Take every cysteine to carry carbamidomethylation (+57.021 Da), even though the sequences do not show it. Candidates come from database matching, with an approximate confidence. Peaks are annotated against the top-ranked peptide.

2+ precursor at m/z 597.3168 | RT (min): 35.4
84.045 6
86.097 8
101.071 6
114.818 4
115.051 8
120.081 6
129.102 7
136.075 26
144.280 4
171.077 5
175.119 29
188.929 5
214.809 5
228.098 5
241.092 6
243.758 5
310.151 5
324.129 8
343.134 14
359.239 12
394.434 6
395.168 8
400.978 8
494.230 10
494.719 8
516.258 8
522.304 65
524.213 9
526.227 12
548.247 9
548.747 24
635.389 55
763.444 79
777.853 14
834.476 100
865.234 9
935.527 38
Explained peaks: 175.119 [y1] | 359.239 [y3] | 522.304 [y4] | 635.389 [y5] | 763.444 [y6] | 834.476 [y7] | 935.527 [y8] | 115.051 [b2] | 241.092 [b4-H2O] | 84.045 [Q-NH3 immonium] | 86.097 [L/I immonium] | 101.071 [Q immonium] | 136.075 [Y immonium]
Best hit: GGGSTAQIYAIR, probability 99%
Theoretical neutral mass: 1192.6200 Da
Share of listed intensity explained: 69%
Precursor neutral mass: 1192.619 Da
Order taken from the database: G3-S4, A10-I11

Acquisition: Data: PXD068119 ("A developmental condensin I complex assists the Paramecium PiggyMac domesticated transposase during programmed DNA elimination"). The material is from Paramecium tetraurelia. Proteins were digested with trypsin. Instrument | timsTOF Pro 2.